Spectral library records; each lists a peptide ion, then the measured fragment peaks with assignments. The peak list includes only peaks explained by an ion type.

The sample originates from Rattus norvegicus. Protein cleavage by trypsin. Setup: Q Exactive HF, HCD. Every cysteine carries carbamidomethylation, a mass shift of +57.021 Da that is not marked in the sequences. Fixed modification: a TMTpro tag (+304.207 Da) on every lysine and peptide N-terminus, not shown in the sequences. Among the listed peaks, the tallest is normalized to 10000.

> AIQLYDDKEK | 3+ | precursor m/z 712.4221
<pre>
136.076(2511) immonium Y,
305.215(7838) cleaved tag,
348.257(2826) a1,
376.252(10000) b1,
451.320(9432) y1,
461.341(853) a2,
489.336(3729) b2,
506.836(756) y3²⁺,
562.353(755) y2-H2O,
580.362(1572) y2,
617.395(4081) b3,
730.478(1484) b4,
815.458(530) y8-NH3²⁺,
1008.570(1006) b6,
1123.594(927) b7
</pre>
Confidence: high